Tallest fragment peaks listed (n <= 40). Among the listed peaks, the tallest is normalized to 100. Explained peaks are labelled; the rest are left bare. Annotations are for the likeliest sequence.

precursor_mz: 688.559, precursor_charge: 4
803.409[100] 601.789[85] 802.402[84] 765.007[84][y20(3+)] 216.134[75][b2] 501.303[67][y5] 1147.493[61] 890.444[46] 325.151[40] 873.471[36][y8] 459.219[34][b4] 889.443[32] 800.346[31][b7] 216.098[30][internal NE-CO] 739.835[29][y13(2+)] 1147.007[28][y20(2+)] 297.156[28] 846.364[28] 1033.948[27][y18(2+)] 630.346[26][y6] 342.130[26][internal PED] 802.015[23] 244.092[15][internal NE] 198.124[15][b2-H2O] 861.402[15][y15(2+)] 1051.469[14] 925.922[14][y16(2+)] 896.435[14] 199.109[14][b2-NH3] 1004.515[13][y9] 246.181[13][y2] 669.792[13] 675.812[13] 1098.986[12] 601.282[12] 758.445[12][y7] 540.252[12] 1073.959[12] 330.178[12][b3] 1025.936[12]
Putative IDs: {"SKNEPEDTEDKEGC[+57.0215]QMDKEPSAVK": 0.99}
Explained intensity: 49%
Protein: MYND-type zinc finger-containing chromatin reader ZMYND8 (ZMYND8, Q9ULU4)
Position in protein: 610-633
Species: Homo sapiens
Residues whose order the peaks leave open: S1-K2, P5-E6, D10-K11, E12-Q15, P20-A22, V23-K24

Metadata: The biological material was derived from Homo sapiens. For digestion, trypsin was used. Tandem mass spectra were obtained by HCD.